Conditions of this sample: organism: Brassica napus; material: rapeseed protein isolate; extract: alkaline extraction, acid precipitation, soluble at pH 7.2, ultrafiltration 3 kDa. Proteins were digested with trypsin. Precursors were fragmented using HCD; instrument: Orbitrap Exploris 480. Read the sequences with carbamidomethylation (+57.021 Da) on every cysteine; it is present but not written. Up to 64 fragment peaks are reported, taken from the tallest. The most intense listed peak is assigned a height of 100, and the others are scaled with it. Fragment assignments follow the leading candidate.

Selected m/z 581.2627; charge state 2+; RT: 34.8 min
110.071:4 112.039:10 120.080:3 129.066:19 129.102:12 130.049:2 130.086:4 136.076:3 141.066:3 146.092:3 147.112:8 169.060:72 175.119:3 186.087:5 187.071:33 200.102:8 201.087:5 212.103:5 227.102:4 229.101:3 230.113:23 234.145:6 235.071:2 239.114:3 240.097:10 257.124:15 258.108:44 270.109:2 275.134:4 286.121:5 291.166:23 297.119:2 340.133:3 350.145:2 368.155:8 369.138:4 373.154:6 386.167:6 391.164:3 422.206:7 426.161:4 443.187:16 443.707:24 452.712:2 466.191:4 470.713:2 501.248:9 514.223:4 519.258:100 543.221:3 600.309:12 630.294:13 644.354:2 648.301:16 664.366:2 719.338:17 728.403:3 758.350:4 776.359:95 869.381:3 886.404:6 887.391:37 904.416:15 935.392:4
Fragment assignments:
147.11  y1 +K
234.15  y2 +S
291.17  y3 +G
422.21  y4 +M
519.26  y5 +P
648.30  y6 +E
719.34  y7 +A
776.36  y8 +G
904.42  y9 +Q
452.71  y9++
130.05  b1 +[+42.0106]-S
187.07  b2 +G
258.11  b3 +A
386.17  b4 +Q
443.19  b5 +G
514.22  b6 +A
129.10  y1-H2O
130.09  y1-NH3
501.25  y5-H2O
630.29  y6-H2O
758.35  y8-H2O
886.40  y9-H2O
887.39  y9-NH3
443.71  y9-H2O++
169.06  b2-H2O
240.10  b3-H2O
368.16  b4-H2O
369.14  b4-NH3
426.16  b5-NH3
230.11  a3
129.07  internal GA
186.09  internal QG
200.10  internal AQ
201.09  internal AE
227.10  internal EP
229.10  internal PM
257.12  internal GAQ
286.12  internal PMG
373.15  internal PMGS
ID: [+42.0106]-SGAQGAEPMGSK
ID confidence: 0.99
Next best: none
Modifications: acetylation on the N-terminus
Molecular formula: C46H76N14O19S
Monoisotopic mass: 1160.5132 Da
Precursor mass error: -2.0 ppm
Explained intensity: 89%
Bond coverage: 11 of 11
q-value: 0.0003
Order not shown by the fragments: none